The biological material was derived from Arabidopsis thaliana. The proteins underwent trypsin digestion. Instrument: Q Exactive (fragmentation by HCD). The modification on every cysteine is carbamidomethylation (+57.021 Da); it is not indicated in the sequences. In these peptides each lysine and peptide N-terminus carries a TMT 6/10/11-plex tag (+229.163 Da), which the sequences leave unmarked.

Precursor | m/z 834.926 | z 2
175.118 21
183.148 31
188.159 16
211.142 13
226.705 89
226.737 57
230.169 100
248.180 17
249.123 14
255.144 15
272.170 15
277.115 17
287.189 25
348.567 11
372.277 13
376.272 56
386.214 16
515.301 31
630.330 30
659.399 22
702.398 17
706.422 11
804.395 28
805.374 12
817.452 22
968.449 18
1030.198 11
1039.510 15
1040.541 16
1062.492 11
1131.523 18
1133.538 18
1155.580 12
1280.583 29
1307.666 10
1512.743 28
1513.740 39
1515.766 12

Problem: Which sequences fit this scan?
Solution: GIDDSSYYYK
Certainty: 0.99
Alternatives: none found

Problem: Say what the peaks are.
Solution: {"tag ion": 230.169, "b1": 287.189, "a2": 372.277, "y1": 376.272, "b3": 515.301, "b4": 630.330, "y3": 702.398, "b6": 804.395, "y6": 1039.510}

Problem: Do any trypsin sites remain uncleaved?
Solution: None were missed.

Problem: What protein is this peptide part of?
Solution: Isoamylase 2, chloroplastic (ISA2, Q8L735), residues 479 to 488 (not unique: other genes encoding it, 1).

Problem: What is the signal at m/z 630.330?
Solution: m/z 630.330: b4, the first 4 residues (GIDD), charge 1+.

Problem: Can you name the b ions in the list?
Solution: b1, b3, b4 and b6.